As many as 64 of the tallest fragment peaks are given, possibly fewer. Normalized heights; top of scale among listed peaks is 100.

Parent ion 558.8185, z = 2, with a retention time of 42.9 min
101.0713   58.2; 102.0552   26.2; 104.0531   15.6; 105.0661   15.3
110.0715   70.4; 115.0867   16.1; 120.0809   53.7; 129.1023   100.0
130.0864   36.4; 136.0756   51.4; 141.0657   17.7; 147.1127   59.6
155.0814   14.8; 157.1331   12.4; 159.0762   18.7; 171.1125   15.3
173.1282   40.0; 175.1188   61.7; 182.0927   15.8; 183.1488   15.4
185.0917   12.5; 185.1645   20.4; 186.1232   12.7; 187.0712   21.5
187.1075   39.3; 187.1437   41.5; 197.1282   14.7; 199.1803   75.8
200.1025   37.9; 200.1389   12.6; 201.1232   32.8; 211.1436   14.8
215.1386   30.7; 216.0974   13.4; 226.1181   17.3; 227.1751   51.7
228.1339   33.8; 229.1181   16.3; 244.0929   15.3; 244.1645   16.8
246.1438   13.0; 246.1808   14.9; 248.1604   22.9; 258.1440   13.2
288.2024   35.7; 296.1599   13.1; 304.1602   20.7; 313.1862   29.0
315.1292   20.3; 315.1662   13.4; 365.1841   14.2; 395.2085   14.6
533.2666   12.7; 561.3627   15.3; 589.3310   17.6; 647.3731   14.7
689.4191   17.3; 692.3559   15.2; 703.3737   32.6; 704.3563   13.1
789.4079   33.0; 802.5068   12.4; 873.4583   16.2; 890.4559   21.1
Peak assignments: imm(Q) = 101.0713, y1-H2O = 129.1023, y1-NH3 = 130.0864, y1 = 147.1127, a2 = 159.0762, b2 = 187.0712, y2 = 248.1604, b3 = 315.1292, y5 = 561.3627, y6 = 689.4191, y7 = 802.5068
Top candidate: ADQLQTLVTK, probable, 90%
Molecular formula: C48H85N13O17
Precursor mass error: +3.4 ppm
Species: Drosophila melanogaster
Order taken from the database: A1-D2, T6-V8

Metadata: Sample from Drosophila melanogaster. Proteolytic enzyme: trypsin. Fragmentation: HCD; instrument: Q Exactive.